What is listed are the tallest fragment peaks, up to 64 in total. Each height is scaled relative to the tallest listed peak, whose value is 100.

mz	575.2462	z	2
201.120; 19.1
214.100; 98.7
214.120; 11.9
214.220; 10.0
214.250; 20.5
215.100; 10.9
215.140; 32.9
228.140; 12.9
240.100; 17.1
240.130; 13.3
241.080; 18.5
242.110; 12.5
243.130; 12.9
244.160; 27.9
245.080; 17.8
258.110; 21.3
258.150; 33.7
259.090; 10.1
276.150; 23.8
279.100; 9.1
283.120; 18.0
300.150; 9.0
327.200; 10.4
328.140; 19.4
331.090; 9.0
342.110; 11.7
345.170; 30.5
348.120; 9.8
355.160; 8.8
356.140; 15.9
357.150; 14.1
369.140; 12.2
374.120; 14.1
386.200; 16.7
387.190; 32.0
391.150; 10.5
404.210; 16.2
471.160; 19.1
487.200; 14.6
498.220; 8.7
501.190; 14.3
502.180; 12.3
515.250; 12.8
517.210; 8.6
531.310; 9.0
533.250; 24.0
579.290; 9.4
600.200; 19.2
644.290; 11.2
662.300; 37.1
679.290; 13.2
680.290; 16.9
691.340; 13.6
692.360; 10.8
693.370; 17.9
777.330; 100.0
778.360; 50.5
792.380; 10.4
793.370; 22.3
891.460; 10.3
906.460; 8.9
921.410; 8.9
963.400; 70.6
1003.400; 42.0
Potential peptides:
  WWDEEQEK (99%)
Mods: none | Elemental formula: C52H68N12O18 | Calculated mass: 1148.4775 Da | Error: +0.3 ppm | Bond coverage: 6 of 7 | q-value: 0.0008 | Order taken from the database: E7-K8
Identified fragments:
201.120; 19.1 "n/a"
214.100; 98.7 "n/a"
214.120; 11.9 "n/a"
214.220; 10.0 "n/a"
214.250; 20.5 "n/a"
215.100; 10.9 "n/a"
215.140; 32.9 "n/a"
228.140; 12.9 "n/a"
240.100; 17.1 "n/a"
240.130; 13.3 "n/a"
241.080; 18.5 "n/a"
242.110; 12.5 "n/a"
243.130; 12.9 "n/a"
244.160; 27.9 "n/a"
245.080; 17.8 "n/a"
258.110; 21.3 "n/a"
258.150; 33.7 "y2-H2O"
259.090; 10.1 "n/a"
276.150; 23.8 "y2"
279.100; 9.1 "n/a"
283.120; 18.0 "n/a"
300.150; 9.0 "n/a"
327.200; 10.4 "n/a"
328.140; 19.4 "n/a"
331.090; 9.0 "n/a"
342.110; 11.7 "n/a"
345.170; 30.5 "a2"
348.120; 9.8 "n/a"
355.160; 8.8 "b2-H2O"
356.140; 15.9 "n/a"
357.150; 14.1 "n/a"
369.140; 12.2 "n/a"
374.120; 14.1 "n/a"
386.200; 16.7 "y3-H2O"
387.190; 32.0 "y3-NH3"
391.150; 10.5 "n/a"
404.210; 16.2 "y3"
471.160; 19.1 "n/a"
487.200; 14.6 "n/a"
498.220; 8.7 "n/a"
501.190; 14.3 "n/a"
502.180; 12.3 "n/a"
515.250; 12.8 "y4-H2O"
517.210; 8.6 "n/a"
531.310; 9.0 "n/a"
533.250; 24.0 "y4"
579.290; 9.4 "n/a"
600.200; 19.2 "n/a"
644.290; 11.2 "y5-H2O"
662.300; 37.1 "y5"
679.290; 13.2 "n/a"
680.290; 16.9 "n/a"
691.340; 13.6 "n/a"
692.360; 10.8 "n/a"
693.370; 17.9 "n/a"
777.330; 100.0 "y6"
778.360; 50.5 "n/a"
792.380; 10.4 "n/a"
793.370; 22.3 "n/a"
891.460; 10.3 "n/a"
906.460; 8.9 "n/a"
921.410; 8.9 "n/a"
963.400; 70.6 "y7"
1003.400; 42.0 "n/a"

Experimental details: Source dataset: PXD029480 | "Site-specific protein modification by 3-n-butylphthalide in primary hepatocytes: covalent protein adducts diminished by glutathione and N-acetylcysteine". This one is from Rattus norvegicus. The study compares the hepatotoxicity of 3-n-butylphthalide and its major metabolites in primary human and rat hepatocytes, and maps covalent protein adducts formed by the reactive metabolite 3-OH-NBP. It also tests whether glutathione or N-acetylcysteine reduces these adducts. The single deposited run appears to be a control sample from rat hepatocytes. The sample was digested using trypsin. Note that the instrument was Q Exactive HF-X.